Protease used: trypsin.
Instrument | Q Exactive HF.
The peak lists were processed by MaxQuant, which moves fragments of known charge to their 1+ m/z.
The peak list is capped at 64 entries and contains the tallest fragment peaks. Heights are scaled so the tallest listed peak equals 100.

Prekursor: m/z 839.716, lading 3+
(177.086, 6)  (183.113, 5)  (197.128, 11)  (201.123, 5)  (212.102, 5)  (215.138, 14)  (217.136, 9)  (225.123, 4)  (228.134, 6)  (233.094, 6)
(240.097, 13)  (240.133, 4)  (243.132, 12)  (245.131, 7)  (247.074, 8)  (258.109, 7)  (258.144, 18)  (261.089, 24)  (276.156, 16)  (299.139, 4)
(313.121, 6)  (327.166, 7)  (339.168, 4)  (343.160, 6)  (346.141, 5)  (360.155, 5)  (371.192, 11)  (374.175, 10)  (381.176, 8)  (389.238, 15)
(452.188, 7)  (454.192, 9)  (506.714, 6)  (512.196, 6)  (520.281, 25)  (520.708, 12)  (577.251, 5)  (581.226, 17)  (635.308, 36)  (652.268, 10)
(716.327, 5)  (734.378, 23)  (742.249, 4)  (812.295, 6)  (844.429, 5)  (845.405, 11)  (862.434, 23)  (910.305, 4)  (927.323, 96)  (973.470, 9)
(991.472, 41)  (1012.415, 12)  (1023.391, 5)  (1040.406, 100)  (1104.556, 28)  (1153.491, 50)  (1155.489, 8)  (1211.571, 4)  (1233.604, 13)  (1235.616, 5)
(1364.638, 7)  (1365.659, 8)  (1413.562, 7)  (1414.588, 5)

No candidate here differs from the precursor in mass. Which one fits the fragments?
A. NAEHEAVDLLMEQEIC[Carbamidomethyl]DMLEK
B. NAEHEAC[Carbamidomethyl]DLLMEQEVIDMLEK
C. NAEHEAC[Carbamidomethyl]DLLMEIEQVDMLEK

NAEHEAC[Carbamidomethyl]DLLMEIEQVDMLEK, choice C.

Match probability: 99%
Marked peaks:
internal EI-CO	215.138
internal LM-CO	217.136
internal EI-H2O	225.123
internal QV	228.134
internal ME-CO	233.094
internal EQ-H2O	240.097
internal EI	243.132
internal LM	245.131
internal DM	247.074
internal EQ	258.109
y2-H2O	258.144
internal ME	261.089
y2	276.156
internal QVD	343.160
internal VDM	346.141
internal DML	360.155
internal IEQ	371.192
internal LME	374.175
y3	389.238
b4	452.188
b9-NH3^2+	512.196
y4	520.281
b9^2+	520.708
b10^2+	577.251
b5	581.226
y5	635.308
b6	652.268
y6	734.378
b7	812.295
y7-H2O	844.429
y7-NH3	845.405
y7	862.434
b8-NH3	910.305
b8	927.323
y8-H2O	973.470
y8	991.472
a9	1012.415
b9-NH3	1023.391
b9	1040.406
y9	1104.556
b10	1153.491
y10	1233.604
y11	1364.638
b12	1413.562